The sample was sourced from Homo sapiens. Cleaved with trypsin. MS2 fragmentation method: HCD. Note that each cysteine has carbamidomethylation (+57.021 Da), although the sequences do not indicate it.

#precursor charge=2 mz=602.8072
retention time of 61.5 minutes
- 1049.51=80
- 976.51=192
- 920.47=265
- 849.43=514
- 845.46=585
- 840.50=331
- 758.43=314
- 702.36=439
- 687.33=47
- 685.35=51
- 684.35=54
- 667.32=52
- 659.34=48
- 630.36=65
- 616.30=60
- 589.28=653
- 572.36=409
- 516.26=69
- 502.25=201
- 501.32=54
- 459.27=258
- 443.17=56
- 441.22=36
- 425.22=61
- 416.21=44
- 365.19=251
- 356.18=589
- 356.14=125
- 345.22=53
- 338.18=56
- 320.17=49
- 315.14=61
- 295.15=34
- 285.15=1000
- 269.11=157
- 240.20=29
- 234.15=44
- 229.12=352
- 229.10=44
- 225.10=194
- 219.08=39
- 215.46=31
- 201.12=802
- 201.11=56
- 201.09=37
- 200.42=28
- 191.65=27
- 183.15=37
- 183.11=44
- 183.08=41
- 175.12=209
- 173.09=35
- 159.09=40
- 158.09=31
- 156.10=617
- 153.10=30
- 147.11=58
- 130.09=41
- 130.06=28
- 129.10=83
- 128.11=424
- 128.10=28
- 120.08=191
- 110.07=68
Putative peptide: [Acetyl]-LEAFISHMSK [99%]
Modified residues: acetylation on the N-terminus | Calculated mass: 1203.5958 Da | Protein match: 2-phosphoxylose phosphatase 1 (PXYLP1, Q8TE99) | Taxon: Homo sapiens | Stretches of unproven order: none
Assignments: b2 at 285.15, int(IS) at 201.12, y5 at 589.28, b1 at 156.10, b3 at 356.18, y7 at 849.43, y6 at 702.36, a1 at 128.11, y8 at 920.47, y3 at 365.19, y4 at 502.25, int(SH) at 225.10, immonium F at 120.08, int(HM) at 269.11, int(SHM) at 356.14, y1-18 at 129.10, y9 at 1049.51, y9-18^2+ at 516.26, immonium H at 110.07, y7^2+ at 425.22, y1 at 147.11, int(SHMS) at 443.17, int(ISH) at 338.18, y6-18 at 684.35, int(ISH-18) at 320.17, y2 at 234.15, int(IS-18) at 183.11, y7-18^2+ at 416.21, y1-17 at 130.09, int(EA-18) at 183.08, int(MS) at 219.08, int(EA) at 201.09, int(EA-28) at 173.09